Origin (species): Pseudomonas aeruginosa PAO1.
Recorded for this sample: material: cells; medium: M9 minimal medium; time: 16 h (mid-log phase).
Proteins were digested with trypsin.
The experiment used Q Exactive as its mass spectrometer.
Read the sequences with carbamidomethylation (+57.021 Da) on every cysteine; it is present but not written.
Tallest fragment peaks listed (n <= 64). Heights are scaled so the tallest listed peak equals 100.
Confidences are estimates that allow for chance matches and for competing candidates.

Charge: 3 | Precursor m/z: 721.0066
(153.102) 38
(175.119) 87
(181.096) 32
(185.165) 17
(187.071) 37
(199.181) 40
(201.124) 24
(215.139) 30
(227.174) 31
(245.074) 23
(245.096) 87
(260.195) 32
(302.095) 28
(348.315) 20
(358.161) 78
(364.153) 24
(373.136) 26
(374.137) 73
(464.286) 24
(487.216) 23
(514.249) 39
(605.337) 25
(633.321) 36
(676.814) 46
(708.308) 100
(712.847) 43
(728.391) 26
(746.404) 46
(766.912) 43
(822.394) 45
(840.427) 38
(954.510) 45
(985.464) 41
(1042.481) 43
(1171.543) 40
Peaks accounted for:
260.195 y2 +LK
464.286 y4 +GF
822.394 y7 +DEN
985.464 y8 +Y
1042.481 y9 +G
708.308 y12(2+) +PM[+15.9949]E
633.321 b5
746.404 b6 +I
728.391 b6-18
358.161 int. DEI
374.137 int. PM[+15.9949]E
487.216 int. IPM[+15.9949]E
Ranking: {"FKDEIIPM[+15.9949]EGYDENGFLK": "90%"}
Mods: oxidation on M8 | Precursor mass error: -4.9 ppm | Bonds covered: 7 of 17 | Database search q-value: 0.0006 | From protein: 3-ketoacyl-CoA thiolase (fadA, Q9HZJ3) | Residues: 189-206 | Organism: Pseudomonas aeruginosa | Stretches of unproven order: F1-I5, P7-E9, D12-N14, G15-F16, L17-K18